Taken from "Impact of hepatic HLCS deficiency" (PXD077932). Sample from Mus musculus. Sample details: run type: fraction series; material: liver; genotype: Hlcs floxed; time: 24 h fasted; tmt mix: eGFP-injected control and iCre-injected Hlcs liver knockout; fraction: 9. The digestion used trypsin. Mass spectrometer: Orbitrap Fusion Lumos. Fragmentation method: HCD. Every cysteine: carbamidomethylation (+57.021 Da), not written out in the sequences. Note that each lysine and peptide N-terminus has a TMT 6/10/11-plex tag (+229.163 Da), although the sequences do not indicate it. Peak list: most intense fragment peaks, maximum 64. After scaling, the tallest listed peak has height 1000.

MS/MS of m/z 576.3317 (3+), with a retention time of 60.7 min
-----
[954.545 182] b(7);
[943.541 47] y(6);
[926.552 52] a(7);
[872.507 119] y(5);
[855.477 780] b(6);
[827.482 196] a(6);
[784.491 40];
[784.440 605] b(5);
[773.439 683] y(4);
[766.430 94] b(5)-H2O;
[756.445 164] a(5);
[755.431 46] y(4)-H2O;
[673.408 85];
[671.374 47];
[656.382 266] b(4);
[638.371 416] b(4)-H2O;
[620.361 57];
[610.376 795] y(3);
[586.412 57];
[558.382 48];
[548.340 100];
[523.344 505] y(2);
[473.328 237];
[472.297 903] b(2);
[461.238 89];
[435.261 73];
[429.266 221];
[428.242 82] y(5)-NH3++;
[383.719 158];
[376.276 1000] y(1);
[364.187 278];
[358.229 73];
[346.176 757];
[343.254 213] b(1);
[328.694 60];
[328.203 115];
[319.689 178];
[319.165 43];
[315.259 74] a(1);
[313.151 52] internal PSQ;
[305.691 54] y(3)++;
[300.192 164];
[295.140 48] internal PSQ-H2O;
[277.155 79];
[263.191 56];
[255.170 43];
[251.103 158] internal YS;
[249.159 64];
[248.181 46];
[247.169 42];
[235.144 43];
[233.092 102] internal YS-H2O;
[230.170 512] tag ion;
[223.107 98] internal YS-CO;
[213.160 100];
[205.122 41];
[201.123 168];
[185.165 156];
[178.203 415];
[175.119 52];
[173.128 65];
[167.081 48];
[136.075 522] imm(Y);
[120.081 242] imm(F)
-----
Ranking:
- IEPSQAVYSFK	0.99
Elemental formula: C75[13C]8H129N15[15N]2O22 | Calculated monoisotopic mass: 1725.9707 Da | Precursor error: +1.5 ppm | Explained intensity: 68% | Protein match: Mannan-binding lectin serine protease 1 (Masp1, P98064) | Stretches of unproven order: P3-S4